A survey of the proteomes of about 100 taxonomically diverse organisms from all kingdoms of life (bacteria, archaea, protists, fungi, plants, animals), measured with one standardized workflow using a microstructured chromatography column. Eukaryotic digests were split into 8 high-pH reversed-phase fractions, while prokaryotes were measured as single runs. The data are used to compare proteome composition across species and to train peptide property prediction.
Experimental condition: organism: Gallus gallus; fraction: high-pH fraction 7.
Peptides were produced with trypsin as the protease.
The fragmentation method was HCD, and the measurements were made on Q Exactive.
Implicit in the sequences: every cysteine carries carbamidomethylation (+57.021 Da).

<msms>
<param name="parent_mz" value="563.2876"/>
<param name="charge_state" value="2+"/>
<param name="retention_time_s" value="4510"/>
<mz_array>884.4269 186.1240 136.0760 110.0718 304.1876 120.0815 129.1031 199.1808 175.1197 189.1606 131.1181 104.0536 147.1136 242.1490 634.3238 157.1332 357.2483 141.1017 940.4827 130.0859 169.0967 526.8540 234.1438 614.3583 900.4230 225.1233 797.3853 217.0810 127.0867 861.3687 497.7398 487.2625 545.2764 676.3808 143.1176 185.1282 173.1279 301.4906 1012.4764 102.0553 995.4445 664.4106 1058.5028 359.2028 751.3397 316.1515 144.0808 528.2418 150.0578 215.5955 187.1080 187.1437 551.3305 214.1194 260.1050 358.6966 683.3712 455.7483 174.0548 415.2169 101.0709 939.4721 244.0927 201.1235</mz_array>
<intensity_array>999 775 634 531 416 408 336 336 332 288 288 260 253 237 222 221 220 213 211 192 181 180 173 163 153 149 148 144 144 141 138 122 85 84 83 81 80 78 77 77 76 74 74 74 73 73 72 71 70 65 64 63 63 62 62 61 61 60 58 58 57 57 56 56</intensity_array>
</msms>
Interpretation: LQSYFQSPR - confident
Molecular formula: C51H76N14O15; Calculated mass: 1124.5615 Da; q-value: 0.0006; Protein's organism: Gallus gallus
Labelled peaks: 101.0709: imm Q, 120.0815: imm F, 136.0760: imm Y, 175.1197: y1, 225.1233: b2-NH3, 242.1490: b2, 359.2028: y3, 487.2625: y4, 497.7398: y8-H2O^2, 634.3238: y5, 797.3853: y6, 884.4269: y7, 995.4445: y8-NH3, 1012.4764: y8